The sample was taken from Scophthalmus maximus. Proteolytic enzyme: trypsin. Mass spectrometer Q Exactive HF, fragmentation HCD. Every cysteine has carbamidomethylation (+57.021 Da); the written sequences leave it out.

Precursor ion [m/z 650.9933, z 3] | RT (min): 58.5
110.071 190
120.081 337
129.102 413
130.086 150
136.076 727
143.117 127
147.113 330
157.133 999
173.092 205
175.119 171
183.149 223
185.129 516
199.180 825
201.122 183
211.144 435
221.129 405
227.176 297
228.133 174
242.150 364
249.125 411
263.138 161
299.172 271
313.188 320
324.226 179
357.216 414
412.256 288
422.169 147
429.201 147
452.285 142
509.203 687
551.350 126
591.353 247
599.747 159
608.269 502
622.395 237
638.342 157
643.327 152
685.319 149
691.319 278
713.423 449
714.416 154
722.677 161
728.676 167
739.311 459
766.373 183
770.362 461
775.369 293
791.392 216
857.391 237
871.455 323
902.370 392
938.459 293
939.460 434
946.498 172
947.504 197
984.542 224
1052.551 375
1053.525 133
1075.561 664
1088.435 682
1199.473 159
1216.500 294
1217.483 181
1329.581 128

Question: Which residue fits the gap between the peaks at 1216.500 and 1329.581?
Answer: Observed 113.081, residue mass 113.084, matched to leucine or isoleucine (L/I).

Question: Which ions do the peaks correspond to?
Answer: 157.133 = a2, 199.180 = internal-LI-CO, 136.076 = Imm-Y, 509.203 = y4, 1088.435 = y9, 185.129 = b2, 608.269 = y5, 770.362 = y13(2+), 739.311 = y6, 211.144 = internal-PL, 129.102 = y1-H2O, 902.370 = y7, 242.150 = b3, 147.113 = y1, 313.188 = b4, 227.176 = internal-LI, 1216.500 = y10, 412.256 = b5, 299.172 = internal-IQG, 622.395 = b7, 183.149 = internal-PL-CO, 324.226 = internal-PLI, 228.133 = internal-GAV, 1199.473 = y10-NH3, 599.747 = y10-H2O(2+), 130.086 = y1-NH3, 422.169 = y3, 452.285 = internal-PLIQ, 1329.581 = y11

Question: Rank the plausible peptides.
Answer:
- AIGAVPLIQGEYMVSCDK, 0.99

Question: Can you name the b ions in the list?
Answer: b2, b3, b4, b5 and b7.

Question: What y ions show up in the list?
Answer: y1, y3, y4, y5, y6, y7, y9, y10, y11 and y13.